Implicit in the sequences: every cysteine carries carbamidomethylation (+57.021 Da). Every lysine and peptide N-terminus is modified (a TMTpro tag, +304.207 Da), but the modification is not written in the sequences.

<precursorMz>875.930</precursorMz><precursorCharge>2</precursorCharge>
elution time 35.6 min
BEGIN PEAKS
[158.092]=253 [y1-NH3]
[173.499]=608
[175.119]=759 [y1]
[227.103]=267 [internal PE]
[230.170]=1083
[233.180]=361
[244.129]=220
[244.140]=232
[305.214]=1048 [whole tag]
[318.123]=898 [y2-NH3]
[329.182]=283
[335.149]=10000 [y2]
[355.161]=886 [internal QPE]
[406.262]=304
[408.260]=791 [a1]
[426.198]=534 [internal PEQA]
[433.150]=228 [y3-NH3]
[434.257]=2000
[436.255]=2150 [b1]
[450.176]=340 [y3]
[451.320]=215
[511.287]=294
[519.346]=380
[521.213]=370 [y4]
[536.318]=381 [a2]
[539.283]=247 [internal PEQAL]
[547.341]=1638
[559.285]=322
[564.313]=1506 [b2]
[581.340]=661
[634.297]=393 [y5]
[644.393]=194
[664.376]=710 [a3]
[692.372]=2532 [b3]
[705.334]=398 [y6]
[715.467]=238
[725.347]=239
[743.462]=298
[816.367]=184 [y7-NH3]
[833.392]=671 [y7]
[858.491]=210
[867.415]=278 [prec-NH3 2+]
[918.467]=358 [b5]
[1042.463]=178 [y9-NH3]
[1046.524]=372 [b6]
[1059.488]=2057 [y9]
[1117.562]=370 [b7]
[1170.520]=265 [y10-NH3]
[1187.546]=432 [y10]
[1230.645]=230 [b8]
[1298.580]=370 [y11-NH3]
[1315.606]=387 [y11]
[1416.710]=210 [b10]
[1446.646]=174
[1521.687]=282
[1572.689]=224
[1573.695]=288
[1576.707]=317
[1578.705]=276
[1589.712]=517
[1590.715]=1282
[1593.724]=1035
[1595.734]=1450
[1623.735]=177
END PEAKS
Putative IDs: {"MQQPEQALADCR": "99%"}
Molecular formula: C65[13C]7H120N20[15N]2O24S2
Theoretical neutral mass: 1749.8463 Da
Matched intensity: 66%
Cleavages seen: 10 of 11
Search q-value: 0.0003
Source protein: E3 ubiquitin-protein ligase CHIP (Stub1, A6HD62)
Protein positions: 74-85
Species: Rattus norvegicus

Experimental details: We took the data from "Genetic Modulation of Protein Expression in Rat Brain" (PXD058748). The biological source of the sample is Rattus norvegicus. The sample: material: whole brain. Proteins were proteolysed with trypsin. Instrument: Orbitrap Fusion (fragmentation by HCD).